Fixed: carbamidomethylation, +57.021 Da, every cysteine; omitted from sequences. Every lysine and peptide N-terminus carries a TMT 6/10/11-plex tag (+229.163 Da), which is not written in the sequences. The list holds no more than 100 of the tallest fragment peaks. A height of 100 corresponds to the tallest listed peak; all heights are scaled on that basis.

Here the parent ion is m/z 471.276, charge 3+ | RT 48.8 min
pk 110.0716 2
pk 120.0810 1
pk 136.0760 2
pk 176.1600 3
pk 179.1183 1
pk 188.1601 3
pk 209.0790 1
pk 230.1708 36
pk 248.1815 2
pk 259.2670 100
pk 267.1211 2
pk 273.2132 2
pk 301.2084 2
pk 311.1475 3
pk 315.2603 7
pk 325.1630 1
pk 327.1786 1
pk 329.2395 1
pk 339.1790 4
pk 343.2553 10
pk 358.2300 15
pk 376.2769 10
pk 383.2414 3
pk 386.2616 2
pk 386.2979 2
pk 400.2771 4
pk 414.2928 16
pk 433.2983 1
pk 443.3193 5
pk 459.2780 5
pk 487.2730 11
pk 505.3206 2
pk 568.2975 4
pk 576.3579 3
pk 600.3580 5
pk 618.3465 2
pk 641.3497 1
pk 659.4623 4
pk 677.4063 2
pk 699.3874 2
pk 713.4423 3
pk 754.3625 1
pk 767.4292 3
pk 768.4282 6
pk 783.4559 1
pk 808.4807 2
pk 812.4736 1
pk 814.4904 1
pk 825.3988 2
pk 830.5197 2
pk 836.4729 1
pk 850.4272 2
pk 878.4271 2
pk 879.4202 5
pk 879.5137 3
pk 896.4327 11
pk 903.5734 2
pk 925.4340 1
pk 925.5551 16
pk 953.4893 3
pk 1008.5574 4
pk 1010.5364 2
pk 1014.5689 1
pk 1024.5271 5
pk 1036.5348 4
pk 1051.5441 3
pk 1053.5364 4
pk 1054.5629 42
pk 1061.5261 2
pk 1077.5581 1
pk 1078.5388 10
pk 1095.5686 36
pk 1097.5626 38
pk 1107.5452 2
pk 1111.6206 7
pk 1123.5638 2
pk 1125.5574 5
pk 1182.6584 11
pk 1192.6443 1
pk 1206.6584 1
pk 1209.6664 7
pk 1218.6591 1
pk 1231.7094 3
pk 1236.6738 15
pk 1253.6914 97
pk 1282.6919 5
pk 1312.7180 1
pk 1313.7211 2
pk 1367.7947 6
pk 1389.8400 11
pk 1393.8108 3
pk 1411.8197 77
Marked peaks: -
Best hit: not identified

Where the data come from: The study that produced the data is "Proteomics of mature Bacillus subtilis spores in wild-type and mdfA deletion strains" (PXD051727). In terms of species, the sample is from Bacillus subtilis PY79. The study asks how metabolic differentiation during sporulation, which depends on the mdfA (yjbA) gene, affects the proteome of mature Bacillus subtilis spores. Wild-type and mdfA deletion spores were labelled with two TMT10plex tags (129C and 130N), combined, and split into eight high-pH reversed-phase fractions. Sample conditions: strain: PY79; material: mature spores; extract: high pH reversed-phase peptide fraction; fraction: 3. The proteins had been digested by trypsin. Data acquired on Orbitrap Fusion.